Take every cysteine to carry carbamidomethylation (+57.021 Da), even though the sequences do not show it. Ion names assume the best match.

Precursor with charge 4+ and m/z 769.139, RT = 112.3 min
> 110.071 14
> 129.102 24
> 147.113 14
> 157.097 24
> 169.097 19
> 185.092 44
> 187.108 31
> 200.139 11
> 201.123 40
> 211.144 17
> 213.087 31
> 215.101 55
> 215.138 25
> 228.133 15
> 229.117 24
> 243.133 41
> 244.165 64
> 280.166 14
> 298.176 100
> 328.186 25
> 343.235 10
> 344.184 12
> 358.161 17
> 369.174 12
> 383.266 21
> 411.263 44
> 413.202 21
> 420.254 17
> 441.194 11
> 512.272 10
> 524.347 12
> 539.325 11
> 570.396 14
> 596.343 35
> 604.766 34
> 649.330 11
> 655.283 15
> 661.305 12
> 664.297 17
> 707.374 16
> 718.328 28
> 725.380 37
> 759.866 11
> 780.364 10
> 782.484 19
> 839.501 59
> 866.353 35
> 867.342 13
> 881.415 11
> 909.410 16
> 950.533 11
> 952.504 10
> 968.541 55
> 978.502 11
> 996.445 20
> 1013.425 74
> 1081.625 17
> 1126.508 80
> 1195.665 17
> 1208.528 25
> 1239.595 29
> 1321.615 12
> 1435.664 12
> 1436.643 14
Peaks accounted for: 147.113 y1+; 244.165 y2+; 343.235 y3+; 570.396 y5+; 782.484 y7+; 839.501 y8+; 420.254 y8++; 968.541 y9+; 1081.625 y10+; 1195.665 y11+; 215.101 b2+; 328.186 b3+; 129.102 y1-H2O+; 950.533 y9-H2O+; 187.108 a2+; 280.166 PSL-H2O internal; 298.176 PSL internal; 344.184 LET internal; 358.161 DLE internal; 369.174 GPDV internal; 413.202 PSLD internal; 512.272 PSLDV internal; 649.330 PSLDVH internal; 110.071 H immonium
Sequence: VDLETPSLDVHMESPDINIEGPDVKVPK, probable, 90%
Theoretical neutral mass: 3072.5325 Da
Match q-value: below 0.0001
Protein match: AHNAK nucleoprotein (Ahnak, E9Q616)
Location: 4727-4754
Taxon: Mus musculus
Neutral mass: 3072.527 Da
Order not fixed by the main ion series: V1-D2, E4-I17, P22-D23, V24-K25

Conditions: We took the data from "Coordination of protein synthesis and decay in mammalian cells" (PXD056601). Origin (species): Mus musculus. Protein digestion was performed with trypsin. Instrument: Orbitrap Exploris 480; fragmentation: HCD.